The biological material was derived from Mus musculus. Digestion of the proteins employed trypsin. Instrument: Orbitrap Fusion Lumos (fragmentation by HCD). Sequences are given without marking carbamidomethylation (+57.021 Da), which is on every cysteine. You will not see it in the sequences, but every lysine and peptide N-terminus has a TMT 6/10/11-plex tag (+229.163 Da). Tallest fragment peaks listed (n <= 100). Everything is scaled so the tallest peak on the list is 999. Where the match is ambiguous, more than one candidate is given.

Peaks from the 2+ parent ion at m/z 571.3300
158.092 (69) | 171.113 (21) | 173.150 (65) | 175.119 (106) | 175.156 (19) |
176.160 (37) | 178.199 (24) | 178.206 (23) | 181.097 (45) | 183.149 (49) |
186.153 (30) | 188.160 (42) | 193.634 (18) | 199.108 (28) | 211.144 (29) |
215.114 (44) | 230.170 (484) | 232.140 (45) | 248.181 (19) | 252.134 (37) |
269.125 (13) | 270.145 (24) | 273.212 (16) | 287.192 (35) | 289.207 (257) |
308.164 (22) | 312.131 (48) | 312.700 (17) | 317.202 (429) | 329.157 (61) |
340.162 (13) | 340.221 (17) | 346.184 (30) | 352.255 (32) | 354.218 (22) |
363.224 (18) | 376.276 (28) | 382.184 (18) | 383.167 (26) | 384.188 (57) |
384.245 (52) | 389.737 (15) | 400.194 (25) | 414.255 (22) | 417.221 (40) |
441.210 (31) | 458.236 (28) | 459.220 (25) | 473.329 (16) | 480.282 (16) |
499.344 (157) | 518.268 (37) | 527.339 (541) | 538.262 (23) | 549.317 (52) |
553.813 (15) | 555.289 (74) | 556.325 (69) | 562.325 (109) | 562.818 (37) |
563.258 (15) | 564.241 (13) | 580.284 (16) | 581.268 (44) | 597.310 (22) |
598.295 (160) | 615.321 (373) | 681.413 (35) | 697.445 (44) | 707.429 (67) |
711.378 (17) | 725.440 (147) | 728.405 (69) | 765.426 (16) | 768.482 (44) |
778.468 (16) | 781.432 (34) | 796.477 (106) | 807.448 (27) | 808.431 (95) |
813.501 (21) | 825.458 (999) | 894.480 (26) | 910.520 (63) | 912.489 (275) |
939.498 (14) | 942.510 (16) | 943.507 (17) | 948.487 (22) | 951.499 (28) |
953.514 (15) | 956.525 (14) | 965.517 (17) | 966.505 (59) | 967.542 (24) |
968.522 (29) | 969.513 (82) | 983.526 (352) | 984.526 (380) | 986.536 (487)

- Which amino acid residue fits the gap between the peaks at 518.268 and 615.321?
  The spacing comes out at 97.053. That corresponds to proline (P), residue mass 97.053.

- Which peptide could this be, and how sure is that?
  SPLPTANGR
Posterior probability: 99%
Runners-up: none

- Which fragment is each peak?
  y1 = 175.119; y2 = 232.140; y3 = 346.184; y4 = 417.221; y5 = 518.268; y6 = 615.321; y6^2+ = 308.164; y7 = 728.405; y8 = 825.458; b1 = 317.202; b2 = 414.255; b3 = 527.339; b5 = 725.440; b6 = 796.477; b7 = 910.520; b8 = 967.542; y1-NH3 = 158.092; y2-NH3 = 215.114; y3-NH3 = 329.157; y4-NH3 = 400.194; y6-H2O = 597.310; y6-NH3 = 598.295; y7-NH3 = 711.378; y8-H2O = 807.448; y8-NH3 = 808.431; b5-H2O = 707.429; b6-H2O = 778.468; a1 = 289.207; a3 = 499.344; a5 = 697.445; a6 = 768.482; parent-H2O^2+ = 562.325; parent-NH3^2+ = 562.818; int PT-CO = 171.113; int PT-H2O = 181.097; int PL-CO = 183.149; int PT = 199.108; int PL = 211.144; int PTA-H2O = 252.134; int PTA = 270.145; int PTAN = 384.188; int PTANG = 441.210; int PLPTA = 480.282; tag ion = 230.170

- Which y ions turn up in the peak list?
  y1, y2, y3, y4, y5, y6, y7 and y8.